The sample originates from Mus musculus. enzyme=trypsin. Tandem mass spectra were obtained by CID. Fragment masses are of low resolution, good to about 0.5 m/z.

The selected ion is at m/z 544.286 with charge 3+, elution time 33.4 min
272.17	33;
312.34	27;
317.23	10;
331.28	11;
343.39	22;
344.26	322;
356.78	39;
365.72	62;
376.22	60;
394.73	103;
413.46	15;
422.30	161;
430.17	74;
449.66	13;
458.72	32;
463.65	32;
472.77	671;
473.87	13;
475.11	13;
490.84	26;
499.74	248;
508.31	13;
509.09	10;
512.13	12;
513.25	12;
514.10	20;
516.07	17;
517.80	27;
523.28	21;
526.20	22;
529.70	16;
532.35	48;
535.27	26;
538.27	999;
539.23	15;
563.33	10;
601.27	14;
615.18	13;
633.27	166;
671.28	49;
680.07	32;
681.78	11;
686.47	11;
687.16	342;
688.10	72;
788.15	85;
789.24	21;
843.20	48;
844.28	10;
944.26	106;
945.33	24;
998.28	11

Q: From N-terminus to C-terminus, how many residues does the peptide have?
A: Residues: 14.

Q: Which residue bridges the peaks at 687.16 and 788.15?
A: Difference 100.99, in line with threonine (T) (residue mass 101.05).

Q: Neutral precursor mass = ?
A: 1629.836 Da. Working: subtract the proton mass 1.00728 from the m/z, then multiply by 3.

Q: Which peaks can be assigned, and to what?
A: 272.17 -> y2 +PR, 430.17 -> y4 +SA, 687.16 -> y6 +PC(+57.02), 344.26 -> y6(2+), 788.15 -> y7 +T, 394.73 -> y7(2+), 499.74 -> y9(2+) +PL, 633.27 -> b5, 843.20 -> b7 +PL, 422.30 -> b7(2+), 944.26 -> b8 +T, 472.77 -> b8(2+), 463.65 -> b8-H2O(2+), 671.28 -> b12-H2O(2+), 538.27 -> prec-H2O(3+), 688.10 -> y6 isotope, 789.24 -> y7 isotope, 844.28 -> b7 isotope, 945.33 -> b8 isotope

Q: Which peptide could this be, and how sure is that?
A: (+229.16)-SASASPLTPC(+57.02)SAPR, probability 0.99

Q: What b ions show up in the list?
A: b5, b7 and b8.

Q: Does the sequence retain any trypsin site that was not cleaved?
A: None.